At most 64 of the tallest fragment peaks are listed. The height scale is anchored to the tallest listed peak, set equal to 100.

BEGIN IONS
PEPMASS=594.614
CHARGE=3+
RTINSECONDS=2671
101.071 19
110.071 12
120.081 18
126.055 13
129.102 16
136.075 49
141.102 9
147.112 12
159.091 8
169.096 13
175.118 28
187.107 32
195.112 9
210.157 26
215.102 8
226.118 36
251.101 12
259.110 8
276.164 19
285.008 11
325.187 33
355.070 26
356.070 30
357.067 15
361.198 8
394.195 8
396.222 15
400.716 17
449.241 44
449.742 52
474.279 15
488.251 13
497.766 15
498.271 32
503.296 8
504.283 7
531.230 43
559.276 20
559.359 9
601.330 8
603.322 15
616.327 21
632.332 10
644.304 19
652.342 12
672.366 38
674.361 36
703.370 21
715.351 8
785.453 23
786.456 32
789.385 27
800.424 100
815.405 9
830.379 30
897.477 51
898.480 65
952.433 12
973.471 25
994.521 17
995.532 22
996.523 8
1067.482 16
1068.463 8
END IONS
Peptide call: REMNIADYDAELWR
Conf.: very strong
Could also be: none
Elemental formula: C77H116N22O25S; Calculated mass: 1780.8203 Da; Intensity explained: 21%; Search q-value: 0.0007
Fragment assignments:
| m/z | ion |
|---|---|
| 136.075 | imm. Y |
| 531.230 | b4 |
| 674.361 | y5 |
| 830.379 | b7 |
| 175.118 | y1 |
| 789.385 | y6 |
| 1067.482 | y8 |
| 603.322 | y4 |
| 474.279 | y3 |
| 952.433 | y7 |
| 361.198 | y2 |
| 159.091 | imm. W |
| 715.351 | b6 |
Probably co-isolated: APQVYILPPPAEQLSR (3+), giving b2 169.096, b4 396.222, y5 632.332, b6 672.366, y6 703.370, b7 785.453, y7 800.424, y8 897.477, y9 994.521

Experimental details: Enzyme used for proteolysis: trypsin. The measurements were made on Q Exactive HF.